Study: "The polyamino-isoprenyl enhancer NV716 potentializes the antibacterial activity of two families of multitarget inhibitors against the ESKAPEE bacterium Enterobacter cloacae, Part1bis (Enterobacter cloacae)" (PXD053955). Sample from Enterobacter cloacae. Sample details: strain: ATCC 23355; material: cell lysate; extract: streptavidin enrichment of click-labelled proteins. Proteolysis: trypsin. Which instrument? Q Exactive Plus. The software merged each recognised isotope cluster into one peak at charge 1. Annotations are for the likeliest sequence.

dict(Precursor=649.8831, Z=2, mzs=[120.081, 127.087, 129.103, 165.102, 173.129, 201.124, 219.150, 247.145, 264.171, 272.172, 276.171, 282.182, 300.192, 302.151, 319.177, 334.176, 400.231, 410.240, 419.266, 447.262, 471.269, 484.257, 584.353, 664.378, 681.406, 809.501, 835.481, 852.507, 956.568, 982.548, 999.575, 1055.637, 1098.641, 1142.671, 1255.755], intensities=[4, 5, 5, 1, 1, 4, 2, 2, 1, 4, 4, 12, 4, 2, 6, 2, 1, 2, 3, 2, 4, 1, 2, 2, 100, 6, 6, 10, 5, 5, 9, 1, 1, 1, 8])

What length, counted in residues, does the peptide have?
It contains 11 residues.

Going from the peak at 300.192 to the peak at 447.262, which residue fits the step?
The residue matching the gap of 147.070 is phenylalanine (F), residue mass 147.068.

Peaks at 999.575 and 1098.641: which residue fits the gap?
Spacing 99.066 -> valine (V), residue mass 99.068.

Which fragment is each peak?
  681.406 y6
  282.182 b3-18
  852.507 y7
  999.575 y8
  835.481 y7-17
  319.177 int FK[Carbamyl]
  982.548 y8-17
  272.172 y2
  120.081 imm F
  300.192 b3
  471.269 y4
  201.124 b2
  419.266 a4
  447.262 b4
  219.150 int VF-28
  584.353 y5
  664.378 y6-17
  334.176 int SVF
  247.145 int VF
  410.240 int PIAQ
  173.129 a2
  400.231 y3
  1098.641 y9

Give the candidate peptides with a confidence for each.
LSVFK[Carbamyl]PIAQPR
Confidence in the match: fairly confident, 90%
Not ruled out: n/a

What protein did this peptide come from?
Phosphate acetyltransferase (DN595_02365, A0AB37VNK8), residues 34 to 44 (not unique: other genes encoding it, 7).

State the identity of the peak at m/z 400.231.
The m/z 400.231 peak is y3, meaning the last 3 residues (QPR), charge 1+.

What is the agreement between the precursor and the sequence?
+0.8 ppm, based on a calculated m/z of 649.8826.